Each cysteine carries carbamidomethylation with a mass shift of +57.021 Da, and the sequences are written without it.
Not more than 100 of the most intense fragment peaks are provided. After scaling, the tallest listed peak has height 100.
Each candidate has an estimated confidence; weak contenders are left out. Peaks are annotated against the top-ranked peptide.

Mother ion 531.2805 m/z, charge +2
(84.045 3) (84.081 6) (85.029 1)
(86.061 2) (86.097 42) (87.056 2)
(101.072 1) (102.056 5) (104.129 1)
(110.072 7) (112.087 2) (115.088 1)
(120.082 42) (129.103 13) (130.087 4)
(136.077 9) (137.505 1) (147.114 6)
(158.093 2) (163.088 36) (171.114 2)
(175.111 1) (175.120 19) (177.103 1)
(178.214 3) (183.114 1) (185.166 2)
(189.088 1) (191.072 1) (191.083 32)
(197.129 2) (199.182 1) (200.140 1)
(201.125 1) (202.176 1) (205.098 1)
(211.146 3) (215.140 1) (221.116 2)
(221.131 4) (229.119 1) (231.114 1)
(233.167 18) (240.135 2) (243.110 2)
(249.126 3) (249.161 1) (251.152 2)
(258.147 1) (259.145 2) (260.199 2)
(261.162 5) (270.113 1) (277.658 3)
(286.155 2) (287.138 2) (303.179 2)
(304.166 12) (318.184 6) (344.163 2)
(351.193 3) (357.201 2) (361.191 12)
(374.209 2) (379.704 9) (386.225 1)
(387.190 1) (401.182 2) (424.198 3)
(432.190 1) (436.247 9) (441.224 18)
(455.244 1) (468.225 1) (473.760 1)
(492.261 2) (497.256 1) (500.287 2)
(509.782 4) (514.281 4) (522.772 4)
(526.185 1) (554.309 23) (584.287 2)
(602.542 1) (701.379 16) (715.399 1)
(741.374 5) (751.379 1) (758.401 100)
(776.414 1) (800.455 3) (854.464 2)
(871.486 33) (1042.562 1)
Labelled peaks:
84.045 → Imm-E-H2O
86.097 → Imm-L/I
102.056 → Imm-E
112.087 → Imm-R-NH3
120.082 → Imm-F
158.093 → y1-NH3
171.114 → IG internal
175.120 → y1
229.119 → a2
233.167 → FI-CO internal
261.162 → FI internal
286.155 → y2-H2O
287.138 → y2-NH3
304.166 → y2
318.184 → FIG internal
344.163 → y3-NH3
361.191 → y3
424.198 → b4-NH3
441.224 → b4
522.772 → precursor-NH3^2
701.379 → b6
741.374 → b7-NH3
758.401 → b7
Rank 1: (+42.01)-N(+0.98)VIAFIGER 0.70 / other 0.30
Observed mass: 1060.546 Da

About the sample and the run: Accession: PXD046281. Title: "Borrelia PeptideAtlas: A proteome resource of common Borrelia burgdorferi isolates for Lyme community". Species sampled: Borreliella burgdorferi. Experimental condition: run type: fraction series; strain: B31-5A4; extract: total proteome, high pH reversed-phase fractionation; fraction: fraction 8.